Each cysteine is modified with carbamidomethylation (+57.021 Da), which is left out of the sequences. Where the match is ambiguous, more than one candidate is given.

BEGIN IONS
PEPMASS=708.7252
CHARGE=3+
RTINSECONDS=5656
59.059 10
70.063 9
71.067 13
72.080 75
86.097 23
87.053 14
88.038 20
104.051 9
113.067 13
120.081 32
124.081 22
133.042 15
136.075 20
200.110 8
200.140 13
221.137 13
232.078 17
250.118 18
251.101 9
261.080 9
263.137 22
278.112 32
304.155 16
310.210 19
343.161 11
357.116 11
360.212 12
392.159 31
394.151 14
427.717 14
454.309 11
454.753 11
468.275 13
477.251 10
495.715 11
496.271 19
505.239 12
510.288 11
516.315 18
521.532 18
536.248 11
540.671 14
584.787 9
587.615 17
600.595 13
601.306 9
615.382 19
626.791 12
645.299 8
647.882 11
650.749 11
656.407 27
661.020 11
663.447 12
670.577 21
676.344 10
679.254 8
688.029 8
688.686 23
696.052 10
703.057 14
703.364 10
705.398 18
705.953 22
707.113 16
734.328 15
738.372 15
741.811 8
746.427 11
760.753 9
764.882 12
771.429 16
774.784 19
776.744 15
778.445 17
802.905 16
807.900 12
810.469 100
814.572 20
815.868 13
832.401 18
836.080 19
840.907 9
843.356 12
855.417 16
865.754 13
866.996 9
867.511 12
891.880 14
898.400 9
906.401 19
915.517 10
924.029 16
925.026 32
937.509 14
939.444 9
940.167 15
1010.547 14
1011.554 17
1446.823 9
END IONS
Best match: NYNIPLVADIHFAPSIALR
Confidence: fairly high
PTMs: none
Precursor mass error: +0.5 ppm
Backbone bonds with an ion: 5 of 18
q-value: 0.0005
Observed mass: 2123.154 Da
Order not shown by the fragments: N1-Y2, P5-L6, V7-A13, P14-R19
Peak labels: 70.06 [imm(P)]; 72.08 [imm(V)]; 86.10 [imm(L/I)]; 88.04 [imm(D)]; 120.08 [imm(F)]; 136.08 [imm(Y)]; 250.12 [a2]; 278.11 [b2]; 310.21 [int(PLV)]; 392.16 [b3]; 454.31 [y4-H2O]; 505.24 [b4]; 656.41 [y6]; 705.40 [y13^2]; 810.47 [y15^2]; 867.00 [y16^2]; 915.52 [y17-NH3^2]; 924.03 [y17^2]

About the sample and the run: Sample origin: Morus alba. Morus alba cell suspension cultures were elicited with methyl-beta-cyclodextrin plus methyl jasmonate to study stilbene biosynthesis. Elicited and control cultures were sampled over a time course, and label-free proteomics was run at 24, 48 and 72 hours alongside RNA-seq used to reannotate the genome. Recorded for this sample: material: suspension culture cells; extract: total protein, phenol extraction, tryptic digest; time: 72 h. Protein digestion was performed with trypsin. Acquisition details: instrument 6550 iFunnel Q-TOF LC/MS, fragmentation CID.